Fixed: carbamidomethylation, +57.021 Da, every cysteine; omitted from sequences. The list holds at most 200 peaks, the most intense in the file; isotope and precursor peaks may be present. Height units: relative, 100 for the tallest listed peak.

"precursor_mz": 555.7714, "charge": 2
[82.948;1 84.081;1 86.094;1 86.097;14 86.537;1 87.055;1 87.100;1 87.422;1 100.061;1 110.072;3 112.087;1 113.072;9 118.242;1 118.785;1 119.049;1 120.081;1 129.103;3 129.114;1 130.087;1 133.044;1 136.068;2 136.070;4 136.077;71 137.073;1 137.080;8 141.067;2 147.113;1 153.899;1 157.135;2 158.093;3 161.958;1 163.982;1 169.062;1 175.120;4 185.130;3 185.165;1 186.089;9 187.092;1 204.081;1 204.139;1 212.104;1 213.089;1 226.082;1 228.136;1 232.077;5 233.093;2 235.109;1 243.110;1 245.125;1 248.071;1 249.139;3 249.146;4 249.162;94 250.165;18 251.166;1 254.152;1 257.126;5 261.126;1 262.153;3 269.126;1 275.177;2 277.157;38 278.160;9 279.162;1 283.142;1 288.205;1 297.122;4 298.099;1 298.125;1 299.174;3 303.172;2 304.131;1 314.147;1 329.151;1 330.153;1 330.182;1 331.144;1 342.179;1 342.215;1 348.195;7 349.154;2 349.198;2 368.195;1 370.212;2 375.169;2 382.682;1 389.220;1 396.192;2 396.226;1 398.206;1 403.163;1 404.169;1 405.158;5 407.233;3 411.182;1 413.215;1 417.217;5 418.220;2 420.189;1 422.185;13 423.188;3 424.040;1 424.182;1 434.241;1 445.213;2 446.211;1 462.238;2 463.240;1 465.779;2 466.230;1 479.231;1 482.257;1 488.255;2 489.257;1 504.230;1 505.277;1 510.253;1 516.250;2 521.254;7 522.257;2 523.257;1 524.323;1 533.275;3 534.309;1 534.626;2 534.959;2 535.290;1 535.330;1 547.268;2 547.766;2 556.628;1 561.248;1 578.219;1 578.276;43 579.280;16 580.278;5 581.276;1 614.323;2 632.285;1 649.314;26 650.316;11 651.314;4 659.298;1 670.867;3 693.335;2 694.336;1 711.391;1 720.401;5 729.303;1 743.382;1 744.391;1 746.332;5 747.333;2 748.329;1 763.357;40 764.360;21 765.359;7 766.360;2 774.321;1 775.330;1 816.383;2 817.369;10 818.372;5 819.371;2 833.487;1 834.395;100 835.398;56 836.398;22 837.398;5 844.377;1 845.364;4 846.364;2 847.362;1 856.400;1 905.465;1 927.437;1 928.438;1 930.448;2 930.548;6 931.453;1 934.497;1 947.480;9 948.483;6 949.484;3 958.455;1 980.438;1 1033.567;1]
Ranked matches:
#1 YLANAGVCSR - 0.99
Mods: only the fixed ones
Theoretical neutral mass: 1109.5288 Da
Mass error: -0.5 ppm
Matched intensity: 81%
Cleavages seen: 9 of 9
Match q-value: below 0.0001
Precursor neutral mass: 1109.528 Da
Fragment ions:
86.097  immonium L/I
87.055  immonium N
87.100  immonium L/I 13C
112.087  immonium R-NH3
129.114  immonium R
133.044  immonium C(cam)
136.077  immonium Y
137.080  immonium Y 13C
157.135  int. LA-CO
158.093  y1-NH3
175.120  y1
185.130  int. LA
228.136  int. AGV
243.110  int. NAG
245.125  y2-NH3
248.071  int. CS
249.162  a2
250.165  a2 13C
251.166  a2 13C2
262.153  y2
277.157  b2
278.160  b2 13C
279.162  b2 13C2
299.174  int. LAN
314.147  int. ANAG
330.182  b3-H2O
342.179  int. NAGV
348.195  b3
349.198  b3 13C
370.212  int. LANA
405.158  y3-NH3
422.185  y3
423.188  y3 13C
434.241  a4
445.213  b4-NH3
462.238  b4
463.240  b4 13C
504.230  y4-NH3
505.277  a5
516.250  b5-NH3
521.254  y4
522.257  y4 13C
523.257  y4 13C2
533.275  b5
547.268  prec-NH3^2+
547.766  prec-NH3^2+ 13C
561.248  y5-NH3
578.276  y5
579.280  y5 13C
580.278  y5 13C2
632.285  y6-NH3
649.314  y6
650.316  y6 13C
651.314  y6 13C2
746.332  y7-NH3
747.333  y7-NH3 13C
763.357  y7
764.360  y7 13C
765.359  y7 13C2
766.360  y7 13C3
816.383  y8-H2O
817.369  y8-NH3
818.372  y8-NH3 13C
819.371  y8-NH3 13C2
834.395  y8
835.398  y8 13C
836.398  y8 13C2
837.398  y8 13C3
930.448  y9-NH3
931.453  y9-NH3 13C
947.480  y9
948.483  y9 13C
949.484  y9 13C2
Likely interfering peptide: ANAYNFQER (2+, m/z 556.76): b2 186.089, b3 257.126, b4 420.189, y5 693.335, y6 856.400, y7 927.437

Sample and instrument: The sample was obtained from Prevotella intermedia ATCC 25611 = DSM 20706. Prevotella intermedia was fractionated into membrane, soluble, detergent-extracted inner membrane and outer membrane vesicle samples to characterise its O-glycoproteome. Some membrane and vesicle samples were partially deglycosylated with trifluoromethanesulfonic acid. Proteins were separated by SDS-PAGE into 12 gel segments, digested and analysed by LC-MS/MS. Sample details: strain: ATCC 25611. Proteolysis: trypsin. For these measurements the instrument was Orbitrap Fusion Lumos.